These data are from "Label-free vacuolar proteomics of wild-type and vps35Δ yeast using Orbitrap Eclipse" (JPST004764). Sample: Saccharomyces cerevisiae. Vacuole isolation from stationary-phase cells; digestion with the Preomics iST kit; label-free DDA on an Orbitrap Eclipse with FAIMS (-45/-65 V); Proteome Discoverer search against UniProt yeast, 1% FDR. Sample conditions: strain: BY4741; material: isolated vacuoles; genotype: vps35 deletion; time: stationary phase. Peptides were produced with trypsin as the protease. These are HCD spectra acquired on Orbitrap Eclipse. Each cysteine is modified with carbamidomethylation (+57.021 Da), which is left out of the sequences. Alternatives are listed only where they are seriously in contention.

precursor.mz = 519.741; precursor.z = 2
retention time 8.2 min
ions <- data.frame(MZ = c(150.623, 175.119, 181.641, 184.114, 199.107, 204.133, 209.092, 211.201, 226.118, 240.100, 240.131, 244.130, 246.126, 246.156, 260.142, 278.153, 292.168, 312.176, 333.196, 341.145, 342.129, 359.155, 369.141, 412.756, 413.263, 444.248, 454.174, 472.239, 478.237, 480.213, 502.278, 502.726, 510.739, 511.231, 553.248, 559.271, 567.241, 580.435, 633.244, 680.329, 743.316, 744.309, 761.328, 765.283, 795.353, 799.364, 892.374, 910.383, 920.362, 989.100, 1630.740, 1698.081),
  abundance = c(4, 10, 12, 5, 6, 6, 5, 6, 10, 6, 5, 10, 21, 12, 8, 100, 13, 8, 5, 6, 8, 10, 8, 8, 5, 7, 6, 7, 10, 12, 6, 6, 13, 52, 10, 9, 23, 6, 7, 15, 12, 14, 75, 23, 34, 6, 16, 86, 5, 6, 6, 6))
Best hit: KDDLSSDMK (99%)
Modifications: none | Formula: C41H71N11O18S | Monoisotopic mass: 1037.4699 Da | Explained intensity: 67% | Cleavages seen: 7 of 8 | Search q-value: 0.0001 | Organism: Saccharomyces cerevisiae | Residues the ladder does not order: S6-D7
Fragment assignments: 278.153 = y2, 910.383 = y8, 761.328 = b7, 511.231 = prec-NH3²⁺, 795.353 = y7, 567.241 = y5, 892.374 = b8, 680.329 = y6, 744.309 = b7-NH3, 510.739 = prec-H2O²⁺, 743.316 = b7-H2O, 480.213 = y4, 226.118 = b2-H2O, 244.130 = b2, 359.155 = b3, 559.271 = b5, 342.129 = b3-NH3, 260.142 = y2-H2O, 472.239 = b4, 341.145 = b3-H2O